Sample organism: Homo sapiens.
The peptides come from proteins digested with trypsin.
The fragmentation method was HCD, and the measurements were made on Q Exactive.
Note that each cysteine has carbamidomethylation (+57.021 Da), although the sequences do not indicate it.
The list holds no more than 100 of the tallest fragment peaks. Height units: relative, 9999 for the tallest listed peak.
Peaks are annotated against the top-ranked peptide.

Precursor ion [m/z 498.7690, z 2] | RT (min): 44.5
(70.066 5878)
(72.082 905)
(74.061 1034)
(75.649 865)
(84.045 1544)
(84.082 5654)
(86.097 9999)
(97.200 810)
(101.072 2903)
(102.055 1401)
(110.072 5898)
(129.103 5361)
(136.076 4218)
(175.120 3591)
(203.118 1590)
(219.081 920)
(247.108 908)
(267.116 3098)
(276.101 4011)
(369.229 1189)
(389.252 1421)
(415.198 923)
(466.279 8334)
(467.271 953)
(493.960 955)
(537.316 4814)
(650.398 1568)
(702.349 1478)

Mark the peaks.
175.120 y1; 369.229 y3; 466.279 y4; 537.316 y5; 650.398 y6; 276.101 b3; 101.072 a2; 219.081 int. AM[+15.9949]; 70.066 immonium P; 86.097 immonium L/I

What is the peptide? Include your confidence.
GAM[+15.9949]ALAPPPR (confidence 0.99)

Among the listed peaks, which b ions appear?
b3.

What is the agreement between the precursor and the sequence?
The m/z calculates to 498.7684, so the error is +1.2 ppm.

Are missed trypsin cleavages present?
Zero.